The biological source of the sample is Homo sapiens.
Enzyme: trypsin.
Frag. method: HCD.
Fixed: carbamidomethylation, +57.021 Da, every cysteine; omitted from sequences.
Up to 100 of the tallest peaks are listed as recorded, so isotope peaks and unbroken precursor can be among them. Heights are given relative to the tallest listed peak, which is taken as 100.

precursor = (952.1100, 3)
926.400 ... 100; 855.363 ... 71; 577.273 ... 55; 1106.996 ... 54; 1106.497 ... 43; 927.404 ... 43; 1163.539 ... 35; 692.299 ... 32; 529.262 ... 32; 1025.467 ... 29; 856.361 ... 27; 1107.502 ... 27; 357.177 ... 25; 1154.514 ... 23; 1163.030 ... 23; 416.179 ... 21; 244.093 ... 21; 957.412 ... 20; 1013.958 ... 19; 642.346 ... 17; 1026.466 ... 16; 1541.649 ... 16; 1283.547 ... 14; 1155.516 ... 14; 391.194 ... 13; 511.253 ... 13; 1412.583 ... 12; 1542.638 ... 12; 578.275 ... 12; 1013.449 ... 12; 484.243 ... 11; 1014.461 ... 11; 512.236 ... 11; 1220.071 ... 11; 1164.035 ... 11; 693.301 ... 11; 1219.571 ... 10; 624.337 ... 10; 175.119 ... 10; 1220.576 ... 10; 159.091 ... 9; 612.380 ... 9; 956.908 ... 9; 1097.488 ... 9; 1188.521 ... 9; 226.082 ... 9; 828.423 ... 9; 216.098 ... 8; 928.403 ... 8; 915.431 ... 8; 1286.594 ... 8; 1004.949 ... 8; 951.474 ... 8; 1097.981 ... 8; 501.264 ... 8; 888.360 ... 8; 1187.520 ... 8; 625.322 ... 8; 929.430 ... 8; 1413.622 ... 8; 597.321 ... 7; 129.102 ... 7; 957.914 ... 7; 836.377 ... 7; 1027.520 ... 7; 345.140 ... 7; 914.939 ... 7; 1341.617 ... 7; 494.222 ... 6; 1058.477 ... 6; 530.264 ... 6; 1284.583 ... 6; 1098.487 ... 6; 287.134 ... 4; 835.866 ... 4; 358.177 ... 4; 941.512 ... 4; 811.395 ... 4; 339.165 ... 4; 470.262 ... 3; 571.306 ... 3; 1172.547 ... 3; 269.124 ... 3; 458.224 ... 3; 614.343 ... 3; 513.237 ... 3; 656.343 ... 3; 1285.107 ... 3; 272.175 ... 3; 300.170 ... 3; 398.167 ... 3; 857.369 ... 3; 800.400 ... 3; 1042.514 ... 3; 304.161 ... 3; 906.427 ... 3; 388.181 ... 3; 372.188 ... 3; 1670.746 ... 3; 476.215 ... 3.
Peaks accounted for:
  175.119 y1 +R
  304.161 y2 +E
  391.194 y3 +S
  577.273 y4 +W
  692.299 y5 +D
  855.363 y6 +Y
  926.400 y7 +A
  1025.467 y8 +V
  1154.514 y9 +E
  1283.547 y10 +E
  1412.583 y11 +E
  1541.649 y12 +E
  956.908 y15++ +NEK
  1013.449 y16++ +L
  1106.497 y17++ +W
  1163.030 y18++ +I
  1219.571 y19++ +L
  287.134 b3 +ATN
  416.179 b4 +E
  529.262 b5 +L
  642.346 b6 +I
  828.423 b7 +W
  941.512 b8 +L
  914.939 b15++
  1004.949 y16-NH3++
  1097.488 y17-H2O++
  269.124 b3-H2O
  398.167 b4-H2O
  511.253 b5-H2O
  512.236 b5-NH3
  624.337 b6-H2O
  625.322 b6-NH3
  811.395 b7-NH3
  906.427 b15-NH3++
  388.181 a4
  501.264 a5
  216.098 internal TN
  226.082 internal NE-H2O
  244.093 internal NE
  272.175 internal IW-CO
  300.170 internal IW
  339.165 internal NEL-H2O
  345.140 internal TNE
  357.177 internal NEL
  372.188 internal NEK
  458.224 internal TNEL
  470.262 internal NELI
  159.091 W immonium
  358.177 internal NEL 13C
  513.237 b5-NH3 13C
  530.264 b5 13C
  578.275 y4 13C
  693.301 y5 13C
  856.361 y6 13C
  857.369 y6 13C2
  927.404 y7 13C
  928.403 y7 13C2
  957.412 y15++ 13C
  957.914 y15++ 13C2
  1013.958 y16++ 13C
  1014.461 y16++ 13C2
  1026.466 y8 13C
  1097.981 y17-H2O++ 13C
  1098.487 y17-H2O++ 13C2
  1106.996 y17++ 13C
  1107.502 y17++ 13C2
  1155.516 y9 13C
  1163.539 y18++ 13C
  1164.035 y18++ 13C2
  1220.071 y19++ 13C
  1220.576 y19++ 13C2
Sequence: ATNELIWLNEKEEEEVAYDWSER via the M+1 peak
Confidence in the match: good, 90%
PTMs: none
Formula: C126H185N31O45
Share of listed intensity explained: 86%
Backbone bonds with an ion: 18 of 22
Protein match: Dystonin (DST, Q03001)
Residues: 708-730
Observed mass: 2853.308 Da (M+1 peak)
Stretches of unproven order: A1-N3, N9-K11